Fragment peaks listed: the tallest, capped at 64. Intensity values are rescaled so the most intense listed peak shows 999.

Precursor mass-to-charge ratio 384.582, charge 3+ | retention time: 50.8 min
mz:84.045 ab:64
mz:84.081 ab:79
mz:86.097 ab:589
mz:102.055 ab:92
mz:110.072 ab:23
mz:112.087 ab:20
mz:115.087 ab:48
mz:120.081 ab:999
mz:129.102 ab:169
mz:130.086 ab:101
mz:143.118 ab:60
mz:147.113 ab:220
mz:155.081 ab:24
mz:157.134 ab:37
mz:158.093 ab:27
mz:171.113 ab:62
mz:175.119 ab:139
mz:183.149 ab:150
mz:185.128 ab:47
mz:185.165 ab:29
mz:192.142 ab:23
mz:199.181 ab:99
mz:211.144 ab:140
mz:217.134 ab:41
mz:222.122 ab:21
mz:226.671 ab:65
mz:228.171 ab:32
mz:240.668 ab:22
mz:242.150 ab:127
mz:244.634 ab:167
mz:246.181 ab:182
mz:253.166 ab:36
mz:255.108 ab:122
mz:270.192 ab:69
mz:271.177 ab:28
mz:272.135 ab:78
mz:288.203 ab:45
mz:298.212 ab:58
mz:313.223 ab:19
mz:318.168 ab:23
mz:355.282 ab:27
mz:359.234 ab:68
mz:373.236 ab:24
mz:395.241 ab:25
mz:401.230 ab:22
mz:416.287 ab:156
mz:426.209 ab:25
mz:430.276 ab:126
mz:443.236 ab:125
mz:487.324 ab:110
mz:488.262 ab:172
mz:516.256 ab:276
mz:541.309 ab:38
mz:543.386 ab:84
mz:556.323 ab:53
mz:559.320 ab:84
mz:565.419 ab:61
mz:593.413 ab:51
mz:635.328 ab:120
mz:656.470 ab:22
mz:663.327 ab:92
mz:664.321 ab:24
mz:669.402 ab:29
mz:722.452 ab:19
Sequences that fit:
1. LRLPLEAALR (99%)
Monoisotopic mass: 1150.7186 Da; Explained intensity: 25%; Cleavages seen: 7 of 9; Neutral mass: 1150.724 Da
Fragment annotation: 175.12 -> y1, 288.20 -> y2, 430.28 -> y4, 559.32 -> y5, 270.19 -> b2, 192.14 -> b3^2+, 240.67 -> b4^2+, 593.41 -> b5, 722.45 -> b6, 158.09 -> y1-NH3, 271.18 -> y2-NH3, 541.31 -> y5-H2O, 253.17 -> b2-NH3, 355.28 -> a3, 565.42 -> a5, 84.05 -> immonium E-H2O, 86.10 -> immonium L/I, 102.06 -> immonium E, 112.09 -> immonium R-NH3

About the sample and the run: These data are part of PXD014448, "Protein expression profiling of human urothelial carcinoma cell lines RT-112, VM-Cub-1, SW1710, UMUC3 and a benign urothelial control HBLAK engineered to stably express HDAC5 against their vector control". Organism: Homo sapiens. The sample: strain: RT-112; material: cultured cells; genotype: empty vector control; health: urothelial carcinoma; medium: DMEM GlutaMAX with 10% fetal calf serum. The protease here was trypsin. Tandem mass spectra were obtained on Q Exactive by means of HCD fragmentation.